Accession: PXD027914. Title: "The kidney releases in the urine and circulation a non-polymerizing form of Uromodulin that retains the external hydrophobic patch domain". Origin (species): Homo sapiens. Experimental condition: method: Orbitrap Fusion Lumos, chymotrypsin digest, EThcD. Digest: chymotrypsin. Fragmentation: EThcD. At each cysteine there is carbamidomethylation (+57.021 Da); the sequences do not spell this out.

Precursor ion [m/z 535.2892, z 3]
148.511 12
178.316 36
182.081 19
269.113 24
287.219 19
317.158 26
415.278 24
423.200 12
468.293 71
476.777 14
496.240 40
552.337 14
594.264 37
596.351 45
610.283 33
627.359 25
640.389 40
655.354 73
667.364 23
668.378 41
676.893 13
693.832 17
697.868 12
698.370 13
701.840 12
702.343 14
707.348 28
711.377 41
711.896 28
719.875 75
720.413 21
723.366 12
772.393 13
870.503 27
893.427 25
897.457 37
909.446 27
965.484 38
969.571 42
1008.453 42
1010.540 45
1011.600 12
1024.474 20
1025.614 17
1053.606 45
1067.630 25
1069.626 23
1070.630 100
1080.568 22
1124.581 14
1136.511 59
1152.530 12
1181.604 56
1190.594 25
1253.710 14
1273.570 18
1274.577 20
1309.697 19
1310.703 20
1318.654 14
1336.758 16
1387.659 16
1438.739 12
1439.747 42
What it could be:
#1 IRQAPGKGLEWVSY, 90%
Modified residues: none | Calculated mass: 1602.8518 Da | Mass error: -3.8 ppm | Intensity explained: 20% | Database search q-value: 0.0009 | From protein: Immunoglobulin heavy variable 3-11 (IGHV3-11, P01762) | Protein's organism: Homo sapiens | Measured neutral mass: 1602.846 Da
What each peak is: 668.378 b12 2+; 640.389 c6; 965.484 z8; 711.896 b13 2+; 627.359 c11 2+; 1190.594 z11; 1067.630 c10; 269.113 y2; 415.278 c3; 720.413 c13 2+; 182.081 y1; 287.219 c2; 1318.654 z12; 1253.710 c11; 676.893 c12 2+
Likely co-fragmented peptide: TVLHQDWLNGKEY, charge 3, m/z 534.94; its peaks: 496.240 y4; 610.283 y5; 723.366 y6; 909.446 y7; 1024.474 y8; 1152.530 y9